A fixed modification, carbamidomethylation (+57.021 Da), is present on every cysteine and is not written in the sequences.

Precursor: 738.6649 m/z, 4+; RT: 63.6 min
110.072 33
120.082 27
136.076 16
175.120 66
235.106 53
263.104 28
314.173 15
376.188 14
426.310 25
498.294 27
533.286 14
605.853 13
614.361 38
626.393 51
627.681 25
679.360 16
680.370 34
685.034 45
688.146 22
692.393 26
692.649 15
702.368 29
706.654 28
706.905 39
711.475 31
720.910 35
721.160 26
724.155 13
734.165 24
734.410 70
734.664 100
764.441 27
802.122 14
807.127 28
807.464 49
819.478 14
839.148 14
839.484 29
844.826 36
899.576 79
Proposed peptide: AGGPHLEYFVRLEVRRGDLAALLSGVR (tentative)
Neutral mass: 2950.630 Da
Matched peaks: 110.072 [imm. H] | 120.082 [imm. F] | 136.076 [imm. Y] | 175.120 [y1] | 533.286 [b6] | 605.853 [y12-NH3++] | 614.361 [y12++] | 627.681 [b16+++] | 685.034 [b18+++] | 692.393 [y24++++] | 692.649 [y24++++ isotope] | 706.654 [y25++++] | 706.905 [y25++++ isotope] | 720.910 [y26++++] | 721.160 [y26++++ isotope] | 734.165 [p-H2O++++] | 734.410 [p-NH3++++] | 734.664 [p-NH3++++ isotope] | 807.127 [y21+++] | 807.464 [y21+++ isotope] | 844.826 [y22+++] | 899.576 [y9]

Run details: Source organism: Homo sapiens. Protein cleavage by trypsin. Precursor fragmentation: HCD.